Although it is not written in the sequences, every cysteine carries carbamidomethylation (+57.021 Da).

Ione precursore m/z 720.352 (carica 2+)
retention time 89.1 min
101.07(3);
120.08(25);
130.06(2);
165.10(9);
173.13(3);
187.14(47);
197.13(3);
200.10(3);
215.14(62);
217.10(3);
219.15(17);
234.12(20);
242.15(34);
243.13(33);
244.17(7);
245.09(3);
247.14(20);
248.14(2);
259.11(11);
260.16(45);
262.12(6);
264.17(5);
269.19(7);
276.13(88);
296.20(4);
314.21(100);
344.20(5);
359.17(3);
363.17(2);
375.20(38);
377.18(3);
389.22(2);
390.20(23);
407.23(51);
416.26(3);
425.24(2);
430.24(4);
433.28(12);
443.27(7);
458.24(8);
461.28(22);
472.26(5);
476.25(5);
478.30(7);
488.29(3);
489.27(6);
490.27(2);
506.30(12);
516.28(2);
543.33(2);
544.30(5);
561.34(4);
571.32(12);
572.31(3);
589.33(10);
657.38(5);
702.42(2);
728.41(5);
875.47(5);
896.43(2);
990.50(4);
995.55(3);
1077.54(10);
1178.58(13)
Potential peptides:
#1 NFTSDFALNWPK	90%
PTMs: none | Molecular formula: C68H94N16O19 | Share of listed intensity explained: 12% | Bond coverage: 8 of 11 | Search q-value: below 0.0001 | Source protein: Uncharacterized protein (KIW84_074711, A0A9D4VRY9) | Precursor neutral mass: 1438.689 Da
Fragment annotation:
101.07(3) (unassigned);
120.08(25) (immonium F);
130.06(2) (unassigned);
165.10(9) (unassigned);
173.13(3) (unassigned);
187.14(47) (unassigned);
197.13(3) (unassigned);
200.10(3) (unassigned);
215.14(62) (unassigned);
217.10(3) (unassigned);
219.15(17) (unassigned);
234.12(20) (a2);
242.15(34) (unassigned);
243.13(33) (unassigned);
244.17(7) (y2);
245.09(3) (b2-NH3);
247.14(20) (unassigned);
248.14(2) (unassigned);
259.11(11) (unassigned);
260.16(45) (unassigned);
262.12(6) (b2);
264.17(5) (unassigned);
269.19(7) (unassigned);
276.13(88) (unassigned);
296.20(4) (unassigned);
314.21(100) (unassigned);
344.20(5) (unassigned);
359.17(3) (unassigned);
363.17(2) (b3);
375.20(38) (unassigned);
377.18(3) (unassigned);
389.22(2) (unassigned);
390.20(23) (unassigned);
407.23(51) (unassigned);
416.26(3) (unassigned);
425.24(2) (unassigned);
430.24(4) (y3);
433.28(12) (unassigned);
443.27(7) (unassigned);
458.24(8) (unassigned);
461.28(22) (unassigned);
472.26(5) (unassigned);
476.25(5) (unassigned);
478.30(7) (unassigned);
488.29(3) (unassigned);
489.27(6) (unassigned);
490.27(2) (unassigned);
506.30(12) (unassigned);
516.28(2) (unassigned);
543.33(2) (unassigned);
544.30(5) (unassigned);
561.34(4) (unassigned);
571.32(12) (unassigned);
572.31(3) (unassigned);
589.33(10) (unassigned);
657.38(5) (y5);
702.42(2) (unassigned);
728.41(5) (y6);
875.47(5) (y7);
896.43(2) (unassigned);
990.50(4) (y8);
995.55(3) (unassigned);
1077.54(10) (y9);
1178.58(13) (y10)

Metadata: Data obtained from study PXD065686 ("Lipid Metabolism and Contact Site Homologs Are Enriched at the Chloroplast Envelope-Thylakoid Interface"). Source organism: Lathyrus oleraceus. Experimental condition: material: chloroplast membrane fraction; extract: sucrose gradient membrane fraction, in-gel tryptic digest. Proteins were subjected to digestion with trypsin. MS instrument: Orbitrap Eclipse.